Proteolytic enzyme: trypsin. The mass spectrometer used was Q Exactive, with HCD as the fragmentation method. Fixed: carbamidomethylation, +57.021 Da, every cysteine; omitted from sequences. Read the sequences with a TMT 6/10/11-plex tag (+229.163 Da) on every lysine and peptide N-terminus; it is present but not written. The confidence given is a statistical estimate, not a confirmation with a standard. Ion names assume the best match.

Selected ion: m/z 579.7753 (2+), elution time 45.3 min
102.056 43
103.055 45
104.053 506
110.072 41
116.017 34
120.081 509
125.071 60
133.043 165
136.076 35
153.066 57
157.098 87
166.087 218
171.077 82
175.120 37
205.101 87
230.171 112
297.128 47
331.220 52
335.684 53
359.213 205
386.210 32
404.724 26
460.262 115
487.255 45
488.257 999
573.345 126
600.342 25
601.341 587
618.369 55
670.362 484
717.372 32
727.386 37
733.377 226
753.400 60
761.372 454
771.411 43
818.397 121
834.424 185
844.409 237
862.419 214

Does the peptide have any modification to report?
Modifications to report: none.

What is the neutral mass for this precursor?
1157.536 Da = 2 × (m/z − 1.00728).

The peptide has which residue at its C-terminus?
Phenylalanine (F).

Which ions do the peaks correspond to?
166.087 (y1 +F); 297.128 (y2 +M); 359.213 (b1 +E); 488.257 (b2 +E); 601.341 (b3 +L); 761.372 (b4 +C); 862.419 (b5 +T); 844.409 (b5-H2O); 331.220 (a1); 460.262 (a2); 573.345 (a3); 733.377 (a4); 834.424 (a5); 102.056 (E immonium); 104.053 (M immonium); 120.081 (F immonium); 133.043 (C(cam) immonium); 230.171 (cleaved tag)

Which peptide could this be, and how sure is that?
EELCTMF (0.99)